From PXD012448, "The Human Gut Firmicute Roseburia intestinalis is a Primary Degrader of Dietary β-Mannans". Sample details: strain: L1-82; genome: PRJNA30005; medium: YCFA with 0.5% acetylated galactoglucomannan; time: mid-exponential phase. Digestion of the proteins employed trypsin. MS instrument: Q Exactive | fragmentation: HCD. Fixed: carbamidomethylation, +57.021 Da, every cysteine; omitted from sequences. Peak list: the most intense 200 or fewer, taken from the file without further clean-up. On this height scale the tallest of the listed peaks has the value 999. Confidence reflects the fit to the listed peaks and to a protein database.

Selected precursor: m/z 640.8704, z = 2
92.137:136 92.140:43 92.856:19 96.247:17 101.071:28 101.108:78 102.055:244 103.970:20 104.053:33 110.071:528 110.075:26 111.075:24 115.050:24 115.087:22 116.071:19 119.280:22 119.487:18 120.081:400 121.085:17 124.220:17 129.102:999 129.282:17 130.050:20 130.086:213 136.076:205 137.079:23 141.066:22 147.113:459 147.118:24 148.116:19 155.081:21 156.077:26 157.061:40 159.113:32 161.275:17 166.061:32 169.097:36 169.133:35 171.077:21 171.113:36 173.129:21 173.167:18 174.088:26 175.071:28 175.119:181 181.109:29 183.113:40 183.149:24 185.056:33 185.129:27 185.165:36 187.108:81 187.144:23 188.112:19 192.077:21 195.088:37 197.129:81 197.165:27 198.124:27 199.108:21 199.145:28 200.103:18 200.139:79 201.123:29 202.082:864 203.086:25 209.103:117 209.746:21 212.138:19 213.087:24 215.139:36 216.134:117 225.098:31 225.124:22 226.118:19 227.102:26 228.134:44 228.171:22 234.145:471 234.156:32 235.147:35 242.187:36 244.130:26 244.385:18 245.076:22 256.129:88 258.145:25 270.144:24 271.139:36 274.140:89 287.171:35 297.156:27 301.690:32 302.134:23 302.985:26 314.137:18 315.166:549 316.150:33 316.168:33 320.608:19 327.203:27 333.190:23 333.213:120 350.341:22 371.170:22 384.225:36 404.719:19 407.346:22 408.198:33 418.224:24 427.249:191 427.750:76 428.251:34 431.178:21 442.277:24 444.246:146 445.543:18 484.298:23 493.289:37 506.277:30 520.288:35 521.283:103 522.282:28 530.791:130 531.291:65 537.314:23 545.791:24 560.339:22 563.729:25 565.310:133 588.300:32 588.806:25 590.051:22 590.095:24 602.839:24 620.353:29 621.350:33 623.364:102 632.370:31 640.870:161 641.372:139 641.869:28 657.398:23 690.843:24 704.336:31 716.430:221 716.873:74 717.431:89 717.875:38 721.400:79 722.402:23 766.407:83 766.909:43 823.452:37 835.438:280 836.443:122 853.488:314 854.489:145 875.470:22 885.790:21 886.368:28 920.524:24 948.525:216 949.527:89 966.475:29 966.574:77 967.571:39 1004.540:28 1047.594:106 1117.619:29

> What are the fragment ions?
{"101.11": "imm K", "110.07": "imm H", "111.08": "imm H 13C", "129.10": "y1-H2O", "130.09": "y1-NH3", "147.11": "y1", "148.12": "y1 13C", "159.11": "VS-CO internal", "169.10": "VS-H2O internal", "174.09": "a2", "185.06": "b2-NH3", "187.11": "VS internal", "188.11": "VS internal 13C", "195.09": "HG internal", "200.14": "NL-CO internal", "202.08": "b2", "203.09": "b2 13C", "216.13": "y2-H2O", "228.13": "NL internal", "234.15": "y2", "235.15": "y2 13C", "271.14": "GVN internal", "287.17": "a3", "297.16": "b3-H2O", "315.17": "b3", "316.17": "b3 13C", "327.20": "VNI internal", "333.21": "y3", "384.23": "GVNI internal", "408.20": "HGVN internal", "418.22": "b8++", "427.25": "y8++", "427.75": "y8++ 13C", "428.25": "y8++ 13C2", "537.31": "a5", "560.34": "y5", "565.31": "b5", "640.87": "precursor++", "641.37": "precursor++ 13C", "641.87": "precursor++ 13C2", "716.43": "y7", "717.43": "y7 13C", "721.40": "b7", "722.40": "b7 13C", "835.44": "b8", "836.44": "b8 13C", "853.49": "y8", "854.49": "y8 13C", "948.53": "b9", "949.53": "b9 13C", "966.57": "y9", "967.57": "y9 13C", "1047.59": "b10"}

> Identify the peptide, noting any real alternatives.
SNLLHGVNIVSK - confident